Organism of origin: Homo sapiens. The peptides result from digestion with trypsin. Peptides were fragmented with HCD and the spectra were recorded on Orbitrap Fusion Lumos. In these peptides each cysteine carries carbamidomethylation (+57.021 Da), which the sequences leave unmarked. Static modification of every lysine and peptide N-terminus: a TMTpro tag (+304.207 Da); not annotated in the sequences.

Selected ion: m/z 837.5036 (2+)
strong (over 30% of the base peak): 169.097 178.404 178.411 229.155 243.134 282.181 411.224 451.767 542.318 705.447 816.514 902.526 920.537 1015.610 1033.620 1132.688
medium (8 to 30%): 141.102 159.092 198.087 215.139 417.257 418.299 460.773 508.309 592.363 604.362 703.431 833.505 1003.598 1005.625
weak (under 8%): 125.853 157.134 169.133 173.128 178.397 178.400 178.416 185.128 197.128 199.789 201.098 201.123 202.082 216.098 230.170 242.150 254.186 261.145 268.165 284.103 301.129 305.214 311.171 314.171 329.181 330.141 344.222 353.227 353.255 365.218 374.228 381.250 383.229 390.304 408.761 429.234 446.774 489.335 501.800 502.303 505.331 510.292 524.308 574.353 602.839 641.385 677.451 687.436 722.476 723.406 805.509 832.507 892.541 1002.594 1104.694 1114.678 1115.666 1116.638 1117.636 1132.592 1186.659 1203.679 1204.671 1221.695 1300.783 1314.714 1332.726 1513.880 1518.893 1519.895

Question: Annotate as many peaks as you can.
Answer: 261.145 -> y(2)+ +EI, 374.228 -> y(3)+ +L, 542.318 -> y(5)+ +PA, 641.385 -> y(6)+ +V, 418.299 -> b(1)+ +I, 505.331 -> b(2)+ +S, 592.363 -> b(3)+ +S, 705.447 -> b(4)+ +I, 833.505 -> b(5)+ +Q, 920.537 -> b(6)+ +S, 1033.620 -> b(7)+ +I, 1132.688 -> b(8)+ +V, 1300.783 -> b(10)+ +PA, 243.134 -> y(2)-H2O+, 524.308 -> y(5)-H2O+, 574.353 -> b(3)-H2O+, 687.436 -> b(4)-H2O+, 902.526 -> b(6)-H2O+, 1015.610 -> b(7)-H2O+, 1114.678 -> b(8)-H2O+, 1115.666 -> b(8)-NH3+, 390.304 -> a(1)+, 677.451 -> a(4)+, 805.509 -> a(5)+, 892.541 -> a(6)+, 1005.625 -> a(7)+, 1104.694 -> a(8)+, 141.102 -> PA-CO internal, 157.134 -> AL-CO internal, 169.097 -> PA internal, 169.133 -> VP-CO internal, 173.128 -> SI-CO internal, 185.128 -> AL internal, 197.128 -> VP internal, 198.087 -> QS-H2O internal, 201.123 -> SI internal, 216.098 -> QS internal, 242.150 -> IQ internal, 268.165 -> VPA internal, 282.181 -> PAL internal, 311.171 -> SIQ-H2O internal, 314.171 -> ALE internal, 329.181 -> SIQ internal, 381.250 -> IVPA internal, 411.224 -> PALE internal, 305.214 -> intact tag

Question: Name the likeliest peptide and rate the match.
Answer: ISSIQSIVPALEI (confident)

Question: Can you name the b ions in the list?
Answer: b1, b2, b3, b4, b5, b6, b7, b8 and b10.